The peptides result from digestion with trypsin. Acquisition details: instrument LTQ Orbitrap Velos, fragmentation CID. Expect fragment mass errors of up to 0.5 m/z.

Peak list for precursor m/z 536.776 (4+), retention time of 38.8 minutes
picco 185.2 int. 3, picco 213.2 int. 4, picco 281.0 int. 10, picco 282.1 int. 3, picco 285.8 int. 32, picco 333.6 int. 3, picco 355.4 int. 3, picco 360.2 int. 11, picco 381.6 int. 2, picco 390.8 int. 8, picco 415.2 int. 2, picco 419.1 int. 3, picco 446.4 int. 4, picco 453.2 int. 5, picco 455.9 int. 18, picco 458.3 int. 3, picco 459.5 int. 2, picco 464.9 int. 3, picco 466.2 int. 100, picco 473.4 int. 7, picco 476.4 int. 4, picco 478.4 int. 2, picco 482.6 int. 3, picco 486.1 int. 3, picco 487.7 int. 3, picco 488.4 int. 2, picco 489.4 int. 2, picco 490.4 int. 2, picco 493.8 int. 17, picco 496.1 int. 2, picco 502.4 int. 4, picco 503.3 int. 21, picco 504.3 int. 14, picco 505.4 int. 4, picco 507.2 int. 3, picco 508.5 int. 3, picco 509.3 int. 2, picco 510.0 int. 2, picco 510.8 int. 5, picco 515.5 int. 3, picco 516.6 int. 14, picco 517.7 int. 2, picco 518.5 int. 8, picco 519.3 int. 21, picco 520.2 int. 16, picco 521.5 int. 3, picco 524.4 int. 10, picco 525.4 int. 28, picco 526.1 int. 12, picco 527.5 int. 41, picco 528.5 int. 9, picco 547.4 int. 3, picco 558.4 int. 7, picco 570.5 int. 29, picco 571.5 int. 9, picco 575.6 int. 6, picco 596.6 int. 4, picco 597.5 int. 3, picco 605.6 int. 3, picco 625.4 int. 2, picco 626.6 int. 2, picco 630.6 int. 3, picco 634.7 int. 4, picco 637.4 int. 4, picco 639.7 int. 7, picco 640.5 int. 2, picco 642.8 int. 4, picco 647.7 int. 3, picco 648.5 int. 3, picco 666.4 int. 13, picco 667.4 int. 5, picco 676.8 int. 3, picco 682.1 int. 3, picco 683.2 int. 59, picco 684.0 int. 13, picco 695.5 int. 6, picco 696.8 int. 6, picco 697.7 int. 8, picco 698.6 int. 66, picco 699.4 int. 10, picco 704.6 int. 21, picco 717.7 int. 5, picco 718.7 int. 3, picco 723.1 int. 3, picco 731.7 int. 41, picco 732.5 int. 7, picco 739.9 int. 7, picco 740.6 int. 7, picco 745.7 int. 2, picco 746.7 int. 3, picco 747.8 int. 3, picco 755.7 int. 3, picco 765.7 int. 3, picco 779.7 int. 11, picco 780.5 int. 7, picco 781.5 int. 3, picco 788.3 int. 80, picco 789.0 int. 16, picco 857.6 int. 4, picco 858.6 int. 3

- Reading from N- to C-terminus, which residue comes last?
  It is arginine (R).

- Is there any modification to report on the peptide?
  No.

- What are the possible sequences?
  RGMTGYNPYVHAGGIPLGQR
How sure: 99%

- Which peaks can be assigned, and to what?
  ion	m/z
y5^2	285.8
y3	360.2
b7^2	390.8
y13^3	455.9
y4	473.4
y14^3	493.8
b5 or y10^2	503.3
y5 or b10^2	570.5
b6	666.4
b6 13C	667.4
y13^2	683.2
b14^2	731.7
b15^2	788.3

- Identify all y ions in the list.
  y3, y4, y5, y13 and y14.